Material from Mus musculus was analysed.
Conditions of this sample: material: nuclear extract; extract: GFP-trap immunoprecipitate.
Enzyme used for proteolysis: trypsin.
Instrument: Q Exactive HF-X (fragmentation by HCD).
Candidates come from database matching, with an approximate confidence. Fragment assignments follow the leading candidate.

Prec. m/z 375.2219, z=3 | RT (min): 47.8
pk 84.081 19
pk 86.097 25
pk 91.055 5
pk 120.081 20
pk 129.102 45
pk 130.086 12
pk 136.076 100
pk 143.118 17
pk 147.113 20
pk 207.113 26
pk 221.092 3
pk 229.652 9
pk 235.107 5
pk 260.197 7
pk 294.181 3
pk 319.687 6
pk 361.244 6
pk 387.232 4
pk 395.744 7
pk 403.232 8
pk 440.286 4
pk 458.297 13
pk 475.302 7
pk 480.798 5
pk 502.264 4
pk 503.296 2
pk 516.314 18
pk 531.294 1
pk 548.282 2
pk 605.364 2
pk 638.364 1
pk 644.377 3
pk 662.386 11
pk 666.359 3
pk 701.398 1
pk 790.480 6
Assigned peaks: 147.113 -> y1 +K | 260.197 -> y2 +I | 361.244 -> y3 +T | 458.297 -> y4 +P | 229.652 -> y4++ | 605.364 -> y5 +F | 662.386 -> y6 +G | 790.480 -> y7 +K | 395.744 -> y7++ | 480.798 -> y9++ +GI | 221.092 -> b2 +YG | 666.359 -> b6 | 129.102 -> y1-H2O | 130.086 -> y1-NH3 | 440.286 -> y4-H2O | 294.181 -> y5-H2O++ | 644.377 -> y6-H2O | 387.232 -> y7-NH3++ | 502.264 -> b5-NH3 | 638.364 -> a6 | 84.081 -> imm. K-NH3 | 86.097 -> imm. L/I | 120.081 -> imm. F | 136.076 -> imm. Y
Peptide candidates:
* YGIKGFPTIK 99%
Modified residues: none
Molecular formula: C55H86N12O13
Mass error: +0.1 ppm
Intensity explained: 77%
Bond coverage: 9 of 9
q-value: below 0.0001
Source protein: Protein disulfide-isomerase A6 (Pdia6, Q922R8)
Location: 232-241
Species: Mus musculus
Order taken from the database: none